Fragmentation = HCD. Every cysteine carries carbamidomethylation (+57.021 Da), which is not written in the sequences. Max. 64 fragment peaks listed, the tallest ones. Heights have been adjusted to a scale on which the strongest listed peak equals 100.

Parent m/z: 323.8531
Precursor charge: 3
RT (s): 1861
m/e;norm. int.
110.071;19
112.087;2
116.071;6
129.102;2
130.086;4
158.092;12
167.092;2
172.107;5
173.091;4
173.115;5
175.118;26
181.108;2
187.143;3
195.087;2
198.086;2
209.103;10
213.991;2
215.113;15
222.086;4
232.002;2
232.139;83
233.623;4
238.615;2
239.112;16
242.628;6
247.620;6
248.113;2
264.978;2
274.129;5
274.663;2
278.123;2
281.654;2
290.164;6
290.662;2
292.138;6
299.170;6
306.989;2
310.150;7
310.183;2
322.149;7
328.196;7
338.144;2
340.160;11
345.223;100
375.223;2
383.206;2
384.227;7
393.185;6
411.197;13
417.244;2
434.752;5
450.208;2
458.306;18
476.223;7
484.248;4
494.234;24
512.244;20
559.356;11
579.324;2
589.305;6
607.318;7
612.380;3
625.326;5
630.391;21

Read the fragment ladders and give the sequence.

A precursor at m/z 323.8531 with charge 3+ means a neutral mass of 968.537 Da.

y ions, from the C-terminus, starting at water plus a proton (19.018):
y1 175.118: +156.100 = R
y2 232.139: +57.021 = G
y3 345.223: +113.084 = L/I
y4 458.306: +113.083 = L/I
y5 559.356: +101.050 = T
y6 630.391: +71.035 = A
What is left from the last y ion to MH+: 339.15 = an open gap

The b series is read from the N-terminus and starts from a proton (1.007):
b 340.160: +339.153 = an open gap
b 411.197: +71.037 = A
b 512.244: +101.047 = T
b 625.326: +113.082 = L/I
MH+ less water exceeds the last b ion by 326.21, corresponding to an open gap

The steps fix [gap 339.153]ATLLGR, where a mass stands for residues that they leave open. Mass does not tell L from I, so L stands for either.

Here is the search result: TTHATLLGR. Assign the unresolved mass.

339.153 Da is TTH, whose residues add up to 339.154.
The whole peptide comes to 968.540 Da, against 968.537 measured.

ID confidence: 0.99
Peak identities:
ion	m/z
imm. H	110.071
imm. R-NH3	112.087
y1-NH3	158.092
internal AT	173.091
y3^2	173.115
y1	175.118
internal HA-CO	181.108
internal HA	209.103
y2-NH3	215.113
y2	232.139
internal TH	239.112
b5-H2O^2	247.620
internal THA-H2O	292.138
internal THA	310.150
b3-H2O	322.149
y3-NH3	328.196
b3	340.160
y3	345.223
y7-H2O^2	375.223
y7^2	384.227
b4-H2O	393.185
b4	411.197
y8^2	434.752
y4	458.306
a5	484.248
b5-H2O	494.234
b5	512.244
y5	559.356
b6-H2O	607.318
y6-H2O	612.380
b6	625.326
y6	630.391